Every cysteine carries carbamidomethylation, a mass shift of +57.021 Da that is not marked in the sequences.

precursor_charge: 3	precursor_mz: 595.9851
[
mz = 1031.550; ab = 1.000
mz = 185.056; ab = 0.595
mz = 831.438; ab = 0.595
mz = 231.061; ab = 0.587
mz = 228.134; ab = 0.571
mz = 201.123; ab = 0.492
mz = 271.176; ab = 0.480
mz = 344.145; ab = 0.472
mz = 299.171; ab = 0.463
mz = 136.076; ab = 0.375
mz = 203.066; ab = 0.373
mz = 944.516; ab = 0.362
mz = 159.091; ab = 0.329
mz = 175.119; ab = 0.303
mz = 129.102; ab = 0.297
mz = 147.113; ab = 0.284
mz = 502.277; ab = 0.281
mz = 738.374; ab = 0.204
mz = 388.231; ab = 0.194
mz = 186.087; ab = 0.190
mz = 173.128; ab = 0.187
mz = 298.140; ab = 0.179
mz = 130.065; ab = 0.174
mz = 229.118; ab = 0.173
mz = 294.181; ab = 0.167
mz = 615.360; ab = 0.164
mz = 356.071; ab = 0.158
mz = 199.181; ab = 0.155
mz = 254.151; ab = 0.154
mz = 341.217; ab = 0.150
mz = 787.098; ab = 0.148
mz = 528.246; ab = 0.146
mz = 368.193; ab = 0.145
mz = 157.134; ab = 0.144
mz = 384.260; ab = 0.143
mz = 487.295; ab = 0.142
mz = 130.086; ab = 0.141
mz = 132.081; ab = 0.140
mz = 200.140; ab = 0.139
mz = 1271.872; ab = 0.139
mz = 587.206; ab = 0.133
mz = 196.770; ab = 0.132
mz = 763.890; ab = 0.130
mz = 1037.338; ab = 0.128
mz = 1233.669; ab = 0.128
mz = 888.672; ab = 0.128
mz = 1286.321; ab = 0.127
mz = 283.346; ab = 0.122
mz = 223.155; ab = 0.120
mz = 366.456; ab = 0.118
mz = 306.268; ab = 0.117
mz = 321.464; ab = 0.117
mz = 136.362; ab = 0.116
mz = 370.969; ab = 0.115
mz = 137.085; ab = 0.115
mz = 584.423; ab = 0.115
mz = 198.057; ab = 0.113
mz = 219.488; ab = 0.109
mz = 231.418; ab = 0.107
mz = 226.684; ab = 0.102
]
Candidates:
  DDLAGGLISLSELHAFK [0.99]
Molecular formula: C80H128N20O26; Calculated monoisotopic mass: 1784.9309 Da; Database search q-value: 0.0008; From protein: Globin domain-containing protein (LOC127357144, A0A8P4KR17); Taxon: Dicentrarchus labrax; Precursor neutral mass: 1784.933 Da; Cleavage: one end was not made by the enzyme
Labelled peaks:
[
mz = 1031.550; ab = 1.000; label = y9+
mz = 185.056; ab = 0.595; label = ?
mz = 831.438; ab = 0.595; label = y7+
mz = 231.061; ab = 0.587; label = b2+
mz = 228.134; ab = 0.571; label = GGL internal
mz = 201.123; ab = 0.492; label = ?
mz = 271.176; ab = 0.480; label = ?
mz = 344.145; ab = 0.472; label = b3+
mz = 299.171; ab = 0.463; label = LAGG internal
mz = 136.076; ab = 0.375; label = ?
mz = 203.066; ab = 0.373; label = a2+
mz = 944.516; ab = 0.362; label = y8+
mz = 159.091; ab = 0.329; label = ?
mz = 175.119; ab = 0.303; label = ?
mz = 129.102; ab = 0.297; label = y1-H2O+
mz = 147.113; ab = 0.284; label = y1+
mz = 502.277; ab = 0.281; label = y4+
mz = 738.374; ab = 0.204; label = ?
mz = 388.231; ab = 0.194; label = ?
mz = 186.087; ab = 0.190; label = AGG internal
mz = 173.128; ab = 0.187; label = ?
mz = 298.140; ab = 0.179; label = ?
mz = 130.065; ab = 0.174; label = ?
mz = 229.118; ab = 0.173; label = ?
mz = 294.181; ab = 0.167; label = y2+
mz = 615.360; ab = 0.164; label = y5+
mz = 356.071; ab = 0.158; label = ?
mz = 199.181; ab = 0.155; label = ?
mz = 254.151; ab = 0.154; label = ?
mz = 341.217; ab = 0.150; label = GGLI internal
mz = 787.098; ab = 0.148; label = ?
mz = 528.246; ab = 0.146; label = ?
mz = 368.193; ab = 0.145; label = ?
mz = 157.134; ab = 0.144; label = ?
mz = 384.260; ab = 0.143; label = ?
mz = 487.295; ab = 0.142; label = ?
mz = 130.086; ab = 0.141; label = y1-NH3+
mz = 132.081; ab = 0.140; label = ?
mz = 200.140; ab = 0.139; label = ?
mz = 1271.872; ab = 0.139; label = ?
mz = 587.206; ab = 0.133; label = ?
mz = 196.770; ab = 0.132; label = ?
mz = 763.890; ab = 0.130; label = ?
mz = 1037.338; ab = 0.128; label = ?
mz = 1233.669; ab = 0.128; label = ?
mz = 888.672; ab = 0.128; label = ?
mz = 1286.321; ab = 0.127; label = ?
mz = 283.346; ab = 0.122; label = ?
mz = 223.155; ab = 0.120; label = ?
mz = 366.456; ab = 0.118; label = ?
mz = 306.268; ab = 0.117; label = ?
mz = 321.464; ab = 0.117; label = ?
mz = 136.362; ab = 0.116; label = ?
mz = 370.969; ab = 0.115; label = ?
mz = 137.085; ab = 0.115; label = ?
mz = 584.423; ab = 0.115; label = ?
mz = 198.057; ab = 0.113; label = ?
mz = 219.488; ab = 0.109; label = ?
mz = 231.418; ab = 0.107; label = ?
mz = 226.684; ab = 0.102; label = ?
]

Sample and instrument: This sample is of Dicentrarchus labrax origin. Conditions of this sample: material: liver; time: 85 days of feeding. enzyme=trypsin. Acquisition instrument: Q Exactive.